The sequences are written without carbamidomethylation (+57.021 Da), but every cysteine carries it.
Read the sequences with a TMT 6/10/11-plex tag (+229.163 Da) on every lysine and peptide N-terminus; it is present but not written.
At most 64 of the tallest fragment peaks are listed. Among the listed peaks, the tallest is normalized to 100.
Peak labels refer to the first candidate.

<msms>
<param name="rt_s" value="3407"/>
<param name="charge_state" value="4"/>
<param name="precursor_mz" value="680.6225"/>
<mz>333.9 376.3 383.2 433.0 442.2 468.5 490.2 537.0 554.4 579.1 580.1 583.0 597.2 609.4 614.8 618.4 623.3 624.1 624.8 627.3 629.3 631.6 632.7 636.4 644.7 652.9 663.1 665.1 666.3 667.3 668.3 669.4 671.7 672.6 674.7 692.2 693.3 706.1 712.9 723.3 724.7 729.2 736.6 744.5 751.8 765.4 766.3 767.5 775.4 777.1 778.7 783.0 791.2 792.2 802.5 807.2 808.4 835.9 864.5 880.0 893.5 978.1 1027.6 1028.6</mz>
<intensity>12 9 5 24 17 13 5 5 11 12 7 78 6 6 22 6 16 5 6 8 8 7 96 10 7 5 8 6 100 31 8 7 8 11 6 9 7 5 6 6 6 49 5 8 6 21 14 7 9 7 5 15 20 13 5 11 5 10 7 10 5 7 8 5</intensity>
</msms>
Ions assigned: 666.3 y6, 333.9 y6(2+), 729.2 y14(2+), 807.2 y16(2+) +GV, 835.9 y17(2+) +G, 442.2 b2 +VL, 636.4 b4 +PP, 864.5 b6 +EV, 554.4 b9(2+) +ADG, 583.0 b10(2+) +G, 783.0 b14(2+), 1027.6 b19(2+), 618.4 b4-18, 765.4 y7 or b5, 667.3 y6 isotope
Ranking:
1. VLPPEVADGGVVDSGVYAVPPPAER - 0.90
Modifications: only the fixed ones
Molecular formula: C120[13C]4H196N29[15N]O38
Calculated monoisotopic mass: 2718.4431 Da
Matched intensity: 44%
From protein: Breast cancer anti-estrogen resistance protein 1 (BCAR1, P56945)
Residues: 394-418
Taxon: Homo sapiens
Precursor neutral mass: 2718.461 Da

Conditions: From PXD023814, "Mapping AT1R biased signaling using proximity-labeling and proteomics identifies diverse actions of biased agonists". The sample analysed here came from Homo sapiens. Experimental condition: material: cells (streptavidin-enriched proximity-labeled proteins); genotype: doxycycline-inducible AT1R-APEX overexpression; extract: biotin-streptavidin enrichment; method: TMT multiplexed labeling, Orbitrap. Enzyme: trypsin. Fragmentation was carried out by CID. Expect fragment mass errors of up to 0.5 m/z.